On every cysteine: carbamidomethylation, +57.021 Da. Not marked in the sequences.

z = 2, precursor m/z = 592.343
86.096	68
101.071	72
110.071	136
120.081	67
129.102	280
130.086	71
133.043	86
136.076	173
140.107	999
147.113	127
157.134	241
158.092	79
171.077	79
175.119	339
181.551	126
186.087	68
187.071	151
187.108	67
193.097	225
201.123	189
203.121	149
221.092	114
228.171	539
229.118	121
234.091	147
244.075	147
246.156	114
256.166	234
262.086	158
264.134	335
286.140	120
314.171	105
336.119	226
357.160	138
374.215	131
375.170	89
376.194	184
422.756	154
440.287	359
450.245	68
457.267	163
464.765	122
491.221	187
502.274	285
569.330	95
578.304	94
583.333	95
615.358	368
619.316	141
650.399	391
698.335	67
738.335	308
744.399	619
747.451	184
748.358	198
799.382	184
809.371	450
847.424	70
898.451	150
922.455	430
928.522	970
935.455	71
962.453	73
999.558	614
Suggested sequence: K[Propionyl]AK[Propionyl]ELQQAR
Conf.: 85%
Not ruled out: anything else (15%)
Mods: propionylation on K1 and propionylation on K3; Elemental formula: C51H90N16O16; Share of listed intensity explained: 39%; Backbone bonds with an ion: 8 of 8; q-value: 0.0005; Source protein: Coatomer subunit delta (ARCN1, P48444); Residues: 162-170
Peaks accounted for: 86.096: Imm-L/I, 101.071: Imm-Q, 157.134: a_1, 158.092: y_1-NH3, 175.119: y_1, 228.171: a_2, 246.156: y_2, 256.166: b_2, 374.215: y_3, 440.287: b_3, 464.765: y_7 2+, 502.274: y_4, 569.330: b_4, 583.333: precursor-H2O 2+, 615.358: y_5, 744.399: y_6, 928.522: y_7, 999.558: y_8

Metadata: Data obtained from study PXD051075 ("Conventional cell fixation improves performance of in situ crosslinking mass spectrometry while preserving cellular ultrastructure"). Species in the dataset: Escherichia coli and Homo sapiens. Recorded for this sample: strain: A549; material: cells; treatment: 4% formaldehyde fixation; dose: 1 mM labeling reagent; time: 30 min labeling; medium: Ham's F-12K with 10% FBS. Proteolysis: trypsin. Run on Orbitrap Eclipse, fragmented with HCD.